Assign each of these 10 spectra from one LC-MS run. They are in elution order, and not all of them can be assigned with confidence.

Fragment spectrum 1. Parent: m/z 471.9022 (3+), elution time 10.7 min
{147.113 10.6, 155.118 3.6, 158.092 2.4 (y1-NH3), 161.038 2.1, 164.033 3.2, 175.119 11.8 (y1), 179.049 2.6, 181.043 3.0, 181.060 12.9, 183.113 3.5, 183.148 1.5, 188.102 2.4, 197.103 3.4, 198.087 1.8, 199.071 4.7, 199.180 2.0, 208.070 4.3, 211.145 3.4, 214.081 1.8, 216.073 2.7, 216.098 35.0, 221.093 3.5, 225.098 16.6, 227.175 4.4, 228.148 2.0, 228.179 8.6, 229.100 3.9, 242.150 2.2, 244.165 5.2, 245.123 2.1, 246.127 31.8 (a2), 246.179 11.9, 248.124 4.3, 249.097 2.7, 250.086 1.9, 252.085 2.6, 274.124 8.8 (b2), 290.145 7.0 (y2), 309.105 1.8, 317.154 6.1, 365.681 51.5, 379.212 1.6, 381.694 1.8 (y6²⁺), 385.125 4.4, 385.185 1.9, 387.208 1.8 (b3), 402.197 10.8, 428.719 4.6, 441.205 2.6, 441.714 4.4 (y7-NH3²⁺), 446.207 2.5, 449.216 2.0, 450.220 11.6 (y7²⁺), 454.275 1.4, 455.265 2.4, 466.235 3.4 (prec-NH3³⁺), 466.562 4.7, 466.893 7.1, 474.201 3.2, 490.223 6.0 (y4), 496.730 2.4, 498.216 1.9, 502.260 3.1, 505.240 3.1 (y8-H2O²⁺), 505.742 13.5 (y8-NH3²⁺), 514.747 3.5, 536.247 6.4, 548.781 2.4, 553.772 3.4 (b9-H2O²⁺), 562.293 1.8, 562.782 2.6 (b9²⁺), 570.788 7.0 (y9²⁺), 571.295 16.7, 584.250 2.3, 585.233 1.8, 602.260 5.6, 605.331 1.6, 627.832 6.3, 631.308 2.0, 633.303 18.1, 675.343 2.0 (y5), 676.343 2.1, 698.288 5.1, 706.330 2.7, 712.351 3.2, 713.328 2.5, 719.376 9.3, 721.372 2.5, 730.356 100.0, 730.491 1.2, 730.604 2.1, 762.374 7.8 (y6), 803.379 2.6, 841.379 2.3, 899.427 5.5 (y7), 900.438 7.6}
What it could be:
1. C[+57.0215]LLQHSK[+57.0215]AEDR [0.75]

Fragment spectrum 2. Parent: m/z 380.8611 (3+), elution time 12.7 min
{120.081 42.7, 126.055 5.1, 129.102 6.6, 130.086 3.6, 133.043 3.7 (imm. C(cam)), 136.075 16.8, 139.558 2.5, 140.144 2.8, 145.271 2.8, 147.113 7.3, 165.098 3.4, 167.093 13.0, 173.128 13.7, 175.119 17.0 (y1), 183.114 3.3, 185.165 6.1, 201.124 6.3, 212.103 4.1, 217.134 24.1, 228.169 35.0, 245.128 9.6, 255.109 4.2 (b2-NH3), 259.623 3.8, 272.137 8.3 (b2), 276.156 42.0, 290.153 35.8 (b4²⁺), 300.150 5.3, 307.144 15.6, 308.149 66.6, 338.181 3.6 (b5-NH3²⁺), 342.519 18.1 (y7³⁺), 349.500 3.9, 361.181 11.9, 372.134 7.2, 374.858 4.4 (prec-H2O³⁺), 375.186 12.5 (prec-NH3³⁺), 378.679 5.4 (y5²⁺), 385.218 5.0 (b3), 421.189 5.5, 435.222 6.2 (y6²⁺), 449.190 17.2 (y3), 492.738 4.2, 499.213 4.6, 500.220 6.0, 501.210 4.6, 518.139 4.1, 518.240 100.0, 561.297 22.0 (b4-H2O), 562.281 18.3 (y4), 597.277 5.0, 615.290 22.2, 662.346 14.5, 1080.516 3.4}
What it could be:
1. DRLH[+57.0215]LC[+57.0215]NR [0.90]
Precursor mass error: -0.3 ppm; Protein: Kazal-like domain-containing protein (LOC102149479, A0A9L0S0X5); Taxon: Equus caballus

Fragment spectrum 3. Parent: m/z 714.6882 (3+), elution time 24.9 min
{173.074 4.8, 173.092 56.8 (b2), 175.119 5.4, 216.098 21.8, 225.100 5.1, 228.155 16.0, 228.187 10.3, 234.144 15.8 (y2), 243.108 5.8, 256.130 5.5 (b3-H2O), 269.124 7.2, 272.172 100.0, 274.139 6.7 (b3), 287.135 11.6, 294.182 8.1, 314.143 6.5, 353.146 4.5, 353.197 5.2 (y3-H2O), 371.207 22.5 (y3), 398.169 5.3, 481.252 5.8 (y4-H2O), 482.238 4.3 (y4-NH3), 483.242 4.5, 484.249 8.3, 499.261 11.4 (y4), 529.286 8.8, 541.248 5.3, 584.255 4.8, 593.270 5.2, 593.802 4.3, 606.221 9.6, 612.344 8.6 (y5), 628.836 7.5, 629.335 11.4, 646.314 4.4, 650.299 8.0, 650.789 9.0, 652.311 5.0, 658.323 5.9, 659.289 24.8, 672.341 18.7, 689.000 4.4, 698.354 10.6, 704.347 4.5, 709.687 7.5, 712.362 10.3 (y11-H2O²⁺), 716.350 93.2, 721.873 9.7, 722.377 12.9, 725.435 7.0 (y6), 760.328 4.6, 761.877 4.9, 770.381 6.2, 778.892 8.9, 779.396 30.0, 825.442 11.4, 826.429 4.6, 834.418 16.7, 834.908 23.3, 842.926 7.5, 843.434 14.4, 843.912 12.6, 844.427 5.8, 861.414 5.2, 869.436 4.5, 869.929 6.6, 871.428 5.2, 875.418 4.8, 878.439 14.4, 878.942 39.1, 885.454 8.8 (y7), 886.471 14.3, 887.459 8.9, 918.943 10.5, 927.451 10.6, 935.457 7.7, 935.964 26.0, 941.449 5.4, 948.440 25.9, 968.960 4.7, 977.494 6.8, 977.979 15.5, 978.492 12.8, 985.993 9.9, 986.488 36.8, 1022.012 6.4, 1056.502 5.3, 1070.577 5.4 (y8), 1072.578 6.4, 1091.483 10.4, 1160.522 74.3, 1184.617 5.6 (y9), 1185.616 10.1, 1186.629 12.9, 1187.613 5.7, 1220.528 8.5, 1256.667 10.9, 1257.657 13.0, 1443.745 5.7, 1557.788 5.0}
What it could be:
1. TATNAQNWANK[+57.0215]C[+57.0215]LLQHSK [0.40]

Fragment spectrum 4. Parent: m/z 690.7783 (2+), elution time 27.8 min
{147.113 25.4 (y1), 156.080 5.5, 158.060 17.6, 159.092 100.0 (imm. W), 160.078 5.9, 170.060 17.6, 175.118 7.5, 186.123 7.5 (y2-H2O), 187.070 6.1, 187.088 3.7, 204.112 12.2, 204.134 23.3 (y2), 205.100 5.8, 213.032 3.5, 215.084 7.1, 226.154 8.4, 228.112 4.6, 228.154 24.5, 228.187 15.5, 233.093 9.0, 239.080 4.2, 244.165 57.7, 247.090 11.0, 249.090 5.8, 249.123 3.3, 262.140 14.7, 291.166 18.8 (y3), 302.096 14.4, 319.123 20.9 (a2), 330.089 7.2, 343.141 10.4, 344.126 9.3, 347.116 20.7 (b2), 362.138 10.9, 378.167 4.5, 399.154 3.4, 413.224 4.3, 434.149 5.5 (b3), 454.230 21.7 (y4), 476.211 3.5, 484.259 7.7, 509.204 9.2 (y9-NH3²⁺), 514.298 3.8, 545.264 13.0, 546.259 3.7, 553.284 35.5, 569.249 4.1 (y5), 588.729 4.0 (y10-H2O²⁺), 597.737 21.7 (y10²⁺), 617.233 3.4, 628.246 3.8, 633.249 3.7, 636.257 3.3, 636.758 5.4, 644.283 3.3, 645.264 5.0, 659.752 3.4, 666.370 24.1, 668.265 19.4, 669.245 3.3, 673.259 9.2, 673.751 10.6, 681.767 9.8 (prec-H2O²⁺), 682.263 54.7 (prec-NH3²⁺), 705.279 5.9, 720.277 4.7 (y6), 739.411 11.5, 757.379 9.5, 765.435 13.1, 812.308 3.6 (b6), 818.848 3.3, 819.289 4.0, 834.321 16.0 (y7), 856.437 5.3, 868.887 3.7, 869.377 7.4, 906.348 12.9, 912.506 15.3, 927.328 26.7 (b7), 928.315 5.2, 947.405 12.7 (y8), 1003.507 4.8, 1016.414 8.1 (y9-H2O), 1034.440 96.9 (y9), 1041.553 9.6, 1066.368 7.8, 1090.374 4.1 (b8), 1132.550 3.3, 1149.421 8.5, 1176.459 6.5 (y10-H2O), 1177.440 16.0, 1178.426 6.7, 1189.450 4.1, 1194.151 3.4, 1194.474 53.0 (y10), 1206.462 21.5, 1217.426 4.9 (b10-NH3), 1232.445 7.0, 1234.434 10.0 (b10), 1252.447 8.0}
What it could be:
1. WC[+57.0215]SLNEDYSGK with a sodium ion in place of a proton (+21.982 Da) (unlocalised) [0.90]
Protein: Fibronectin type-II domain-containing protein (A0A3Q2I719); Taxon: Equus caballus

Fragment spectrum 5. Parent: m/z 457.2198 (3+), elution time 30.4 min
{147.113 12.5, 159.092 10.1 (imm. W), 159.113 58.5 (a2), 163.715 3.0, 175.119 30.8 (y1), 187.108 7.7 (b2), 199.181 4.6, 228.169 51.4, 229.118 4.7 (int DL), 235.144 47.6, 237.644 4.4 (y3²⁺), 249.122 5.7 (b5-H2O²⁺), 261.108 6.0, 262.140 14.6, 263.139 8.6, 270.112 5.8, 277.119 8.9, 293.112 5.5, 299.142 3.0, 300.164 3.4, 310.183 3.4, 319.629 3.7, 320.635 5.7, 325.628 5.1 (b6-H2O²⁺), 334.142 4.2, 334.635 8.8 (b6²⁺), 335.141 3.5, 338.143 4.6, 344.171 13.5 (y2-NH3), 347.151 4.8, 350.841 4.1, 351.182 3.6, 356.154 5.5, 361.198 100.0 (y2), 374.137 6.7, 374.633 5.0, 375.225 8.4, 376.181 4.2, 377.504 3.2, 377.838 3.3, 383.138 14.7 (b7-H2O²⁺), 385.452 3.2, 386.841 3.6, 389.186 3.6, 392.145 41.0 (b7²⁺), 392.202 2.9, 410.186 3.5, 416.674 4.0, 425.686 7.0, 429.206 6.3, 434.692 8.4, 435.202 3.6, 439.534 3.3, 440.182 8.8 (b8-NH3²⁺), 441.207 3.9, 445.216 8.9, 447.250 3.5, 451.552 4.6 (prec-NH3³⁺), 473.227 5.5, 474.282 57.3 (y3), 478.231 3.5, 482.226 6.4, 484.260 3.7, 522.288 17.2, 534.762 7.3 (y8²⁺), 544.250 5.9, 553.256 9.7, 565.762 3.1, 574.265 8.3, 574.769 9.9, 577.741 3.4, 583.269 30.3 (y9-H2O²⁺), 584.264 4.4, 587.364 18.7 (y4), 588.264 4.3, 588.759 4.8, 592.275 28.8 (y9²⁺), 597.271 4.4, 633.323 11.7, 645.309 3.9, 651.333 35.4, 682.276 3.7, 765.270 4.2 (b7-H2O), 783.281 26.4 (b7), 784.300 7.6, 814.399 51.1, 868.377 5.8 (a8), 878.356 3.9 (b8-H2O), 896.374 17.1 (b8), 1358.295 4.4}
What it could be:
1. SVDGREDLIWR with an aluminium ion in place of three protons (+23.958 Da); the site is not settled [0.90]
Protein: Lactotransferrin (LTF, O77811); Taxon: Equus caballus

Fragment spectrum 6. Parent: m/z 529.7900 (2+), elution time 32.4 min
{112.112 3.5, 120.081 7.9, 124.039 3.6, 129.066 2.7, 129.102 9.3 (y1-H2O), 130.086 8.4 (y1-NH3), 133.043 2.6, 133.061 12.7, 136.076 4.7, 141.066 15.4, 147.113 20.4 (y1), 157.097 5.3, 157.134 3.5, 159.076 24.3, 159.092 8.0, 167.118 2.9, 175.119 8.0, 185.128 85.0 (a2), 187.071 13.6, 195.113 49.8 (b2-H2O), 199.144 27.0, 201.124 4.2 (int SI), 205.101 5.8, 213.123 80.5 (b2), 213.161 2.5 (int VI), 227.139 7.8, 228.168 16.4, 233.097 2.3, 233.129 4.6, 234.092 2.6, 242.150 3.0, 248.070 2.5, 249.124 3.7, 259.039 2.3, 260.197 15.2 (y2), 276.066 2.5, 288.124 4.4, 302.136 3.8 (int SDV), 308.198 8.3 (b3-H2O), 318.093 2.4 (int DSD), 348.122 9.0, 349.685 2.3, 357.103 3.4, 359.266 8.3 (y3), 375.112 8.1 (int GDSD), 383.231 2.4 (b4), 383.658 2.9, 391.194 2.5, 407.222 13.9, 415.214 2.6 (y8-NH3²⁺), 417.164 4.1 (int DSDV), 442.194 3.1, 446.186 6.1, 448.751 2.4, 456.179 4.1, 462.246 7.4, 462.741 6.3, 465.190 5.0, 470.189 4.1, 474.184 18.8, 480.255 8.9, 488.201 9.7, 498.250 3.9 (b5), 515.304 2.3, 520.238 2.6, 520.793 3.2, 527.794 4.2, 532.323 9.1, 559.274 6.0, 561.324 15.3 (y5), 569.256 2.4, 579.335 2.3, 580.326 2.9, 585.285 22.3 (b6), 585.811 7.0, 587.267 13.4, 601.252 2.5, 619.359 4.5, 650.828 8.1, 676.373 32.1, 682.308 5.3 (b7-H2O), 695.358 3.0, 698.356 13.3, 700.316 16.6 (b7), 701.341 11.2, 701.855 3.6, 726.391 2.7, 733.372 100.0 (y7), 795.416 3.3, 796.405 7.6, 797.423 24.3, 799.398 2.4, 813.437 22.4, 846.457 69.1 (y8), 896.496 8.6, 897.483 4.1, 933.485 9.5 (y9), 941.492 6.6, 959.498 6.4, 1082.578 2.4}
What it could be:
1. [+26.0157]-VSIGDSDVIK [0.70]

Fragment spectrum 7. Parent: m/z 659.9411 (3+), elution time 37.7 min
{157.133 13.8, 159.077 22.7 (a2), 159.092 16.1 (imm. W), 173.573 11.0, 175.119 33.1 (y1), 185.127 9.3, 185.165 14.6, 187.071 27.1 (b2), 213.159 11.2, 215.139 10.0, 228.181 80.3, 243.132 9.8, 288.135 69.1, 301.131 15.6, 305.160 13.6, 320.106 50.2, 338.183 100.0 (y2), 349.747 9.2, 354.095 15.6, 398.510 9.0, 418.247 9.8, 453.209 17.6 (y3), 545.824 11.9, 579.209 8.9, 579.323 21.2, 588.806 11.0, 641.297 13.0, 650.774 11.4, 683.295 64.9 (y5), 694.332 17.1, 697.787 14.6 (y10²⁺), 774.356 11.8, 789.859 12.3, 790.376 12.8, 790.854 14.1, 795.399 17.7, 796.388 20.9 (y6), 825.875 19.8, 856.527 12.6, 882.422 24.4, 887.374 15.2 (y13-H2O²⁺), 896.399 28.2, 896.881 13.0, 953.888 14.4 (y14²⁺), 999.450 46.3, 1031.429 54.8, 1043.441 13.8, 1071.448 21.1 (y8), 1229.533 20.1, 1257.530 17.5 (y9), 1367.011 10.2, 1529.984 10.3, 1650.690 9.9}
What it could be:
1. ADSFYHWC[+57.0215]S[+27.9949]LTEDYR [0.75]
2. ADS[+27.9949]FYHWC[+57.0215]SLTEDYR [0.10]
Localization is not certain.
Protein: Fibronectin type-II domain-containing protein (A0A3Q2HEG1); Taxon: Equus caballus

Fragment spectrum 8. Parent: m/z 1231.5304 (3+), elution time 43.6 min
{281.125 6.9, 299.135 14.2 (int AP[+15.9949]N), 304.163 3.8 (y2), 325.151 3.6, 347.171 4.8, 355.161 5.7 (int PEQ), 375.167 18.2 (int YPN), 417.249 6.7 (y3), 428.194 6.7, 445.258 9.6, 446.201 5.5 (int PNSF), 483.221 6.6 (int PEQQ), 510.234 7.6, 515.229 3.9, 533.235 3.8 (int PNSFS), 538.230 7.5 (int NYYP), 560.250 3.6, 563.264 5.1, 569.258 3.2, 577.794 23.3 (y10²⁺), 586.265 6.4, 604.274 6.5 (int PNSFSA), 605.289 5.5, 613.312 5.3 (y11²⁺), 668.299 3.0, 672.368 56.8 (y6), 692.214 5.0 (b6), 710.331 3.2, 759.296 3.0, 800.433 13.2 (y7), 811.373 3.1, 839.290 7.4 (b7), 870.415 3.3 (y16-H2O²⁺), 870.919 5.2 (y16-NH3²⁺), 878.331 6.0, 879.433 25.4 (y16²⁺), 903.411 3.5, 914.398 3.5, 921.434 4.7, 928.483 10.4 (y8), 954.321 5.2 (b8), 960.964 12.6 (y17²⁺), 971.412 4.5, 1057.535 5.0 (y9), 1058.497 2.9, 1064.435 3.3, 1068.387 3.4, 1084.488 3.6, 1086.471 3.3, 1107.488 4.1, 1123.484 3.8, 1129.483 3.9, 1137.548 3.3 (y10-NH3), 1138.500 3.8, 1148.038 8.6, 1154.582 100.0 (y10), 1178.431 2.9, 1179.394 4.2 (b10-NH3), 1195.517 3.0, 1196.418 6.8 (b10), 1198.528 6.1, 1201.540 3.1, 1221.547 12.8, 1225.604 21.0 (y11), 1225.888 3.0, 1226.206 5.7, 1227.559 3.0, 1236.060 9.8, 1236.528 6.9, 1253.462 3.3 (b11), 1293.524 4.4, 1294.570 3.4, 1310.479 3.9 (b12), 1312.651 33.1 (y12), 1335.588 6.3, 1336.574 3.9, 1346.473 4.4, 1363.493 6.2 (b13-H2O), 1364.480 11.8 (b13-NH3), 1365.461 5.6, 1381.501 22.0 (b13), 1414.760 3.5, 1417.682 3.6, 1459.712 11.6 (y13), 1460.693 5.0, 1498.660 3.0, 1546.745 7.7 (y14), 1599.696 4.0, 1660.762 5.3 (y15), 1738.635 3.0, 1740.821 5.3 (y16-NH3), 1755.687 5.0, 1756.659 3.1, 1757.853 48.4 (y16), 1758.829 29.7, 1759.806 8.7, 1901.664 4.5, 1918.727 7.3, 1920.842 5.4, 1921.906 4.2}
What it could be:
1. DGPMC[+57.0215]MFDNQGGAP[+15.9949]NYYPNSFSAPEQQPSALER at M+1 [0.90]
Protein: Catalase (CAT, F7D854); Taxon: Equus caballus

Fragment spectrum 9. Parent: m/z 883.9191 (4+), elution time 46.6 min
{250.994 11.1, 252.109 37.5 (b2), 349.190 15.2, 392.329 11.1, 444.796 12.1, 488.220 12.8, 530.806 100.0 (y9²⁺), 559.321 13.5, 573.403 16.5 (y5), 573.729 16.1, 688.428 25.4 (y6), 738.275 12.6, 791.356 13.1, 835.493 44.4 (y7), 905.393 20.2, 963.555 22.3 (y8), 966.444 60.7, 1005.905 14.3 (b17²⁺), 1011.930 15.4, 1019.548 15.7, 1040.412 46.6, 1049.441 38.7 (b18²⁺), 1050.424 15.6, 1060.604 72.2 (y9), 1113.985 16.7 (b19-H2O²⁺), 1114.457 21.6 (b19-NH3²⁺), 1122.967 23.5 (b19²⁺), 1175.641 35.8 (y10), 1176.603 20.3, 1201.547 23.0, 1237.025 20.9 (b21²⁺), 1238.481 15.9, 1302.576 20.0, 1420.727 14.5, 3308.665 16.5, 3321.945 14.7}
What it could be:
1. HNLSEDEDTAQFH[+57.0215]QVSDSFLDPQFDLSLLK [0.15]
2. HNLSE[+57.0215]DEDTAQFHQVSDSFLDPQFDLSLLK [0.05]
3. HNLSEDE[+57.0215]DTAQFHQVSDSFLDPQFDLSLLK [0.05]
Localization is not certain.

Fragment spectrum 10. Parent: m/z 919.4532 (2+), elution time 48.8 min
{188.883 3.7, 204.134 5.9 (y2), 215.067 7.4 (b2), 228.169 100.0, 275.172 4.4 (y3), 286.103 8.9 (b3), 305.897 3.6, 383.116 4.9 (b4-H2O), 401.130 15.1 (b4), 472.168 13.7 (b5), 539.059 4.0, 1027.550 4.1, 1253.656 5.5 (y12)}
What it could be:
1. [+27.9949]-GEADALNLDGGFIYVAGK [0.40]

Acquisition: Sample species: Equus caballus. Experimental condition: material: spermatozoa (semen pellet). The protease here was trypsin. Spectra from Q Exactive HF, fragmentation method HCD.